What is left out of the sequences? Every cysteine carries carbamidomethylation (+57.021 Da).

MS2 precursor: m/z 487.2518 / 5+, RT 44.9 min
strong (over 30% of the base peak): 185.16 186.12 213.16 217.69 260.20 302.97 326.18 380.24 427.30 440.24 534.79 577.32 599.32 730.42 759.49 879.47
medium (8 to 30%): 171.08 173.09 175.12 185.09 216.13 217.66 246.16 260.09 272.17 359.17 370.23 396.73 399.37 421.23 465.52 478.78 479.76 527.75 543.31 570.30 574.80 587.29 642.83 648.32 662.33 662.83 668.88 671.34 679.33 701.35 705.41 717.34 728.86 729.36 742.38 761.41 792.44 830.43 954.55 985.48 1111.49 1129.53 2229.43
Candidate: VLSKEFHLNESGDPSSKSTEIK
Confidence: near certain, 99%
Close rivals: none close
PTMs: none | Explained intensity: 53% | Bonds covered: 14 of 21 | Protein: Protein SET (SET, Q01105) | Protein positions: 151-172 | Taxon: Homo sapiens | Precursor neutral mass: 2431.223 Da
Peak annotations:
| m/z | ion |
|---|---|
| 260.20 | y(2)+ |
| 577.32 | y(5)+ |
| 705.41 | y(6)+ |
| 792.44 | y(7)+ |
| 396.73 | y(7)++ |
| 879.47 | y(8)+ |
| 440.24 | y(8)++ |
| 326.18 | y(9)+++ |
| 574.80 | y(11)++ |
| 213.16 | b(2)+ |
| 421.23 | b(7)++ |
| 954.55 | b(8)+ |
| 534.79 | b(9)++ |
| 599.32 | b(10)++ |
| 642.83 | b(11)++ |
| 671.34 | b(12)++ |
| 728.86 | b(13)++ |
| 648.32 | b(18)+++ |
| 479.76 | y(9)-H2O++ |
| 662.33 | b(12)-H2O++ |
| 662.83 | b(12)-NH3++ |
| 185.16 | a(2)+ |
| 185.09 | internal PS |
| 216.13 | internal SK |
| 260.09 | internal SGD |

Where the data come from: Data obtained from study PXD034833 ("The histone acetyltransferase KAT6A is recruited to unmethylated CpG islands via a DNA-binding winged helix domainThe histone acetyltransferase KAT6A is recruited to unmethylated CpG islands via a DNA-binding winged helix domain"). Taxonomy: Homo sapiens. Recorded for this sample: strain: HEK293; material: cells; extract: FLAG immunoprecipitation. Proteins were proteolysed with trypsin. These are HCD spectra acquired on Q Exactive HF.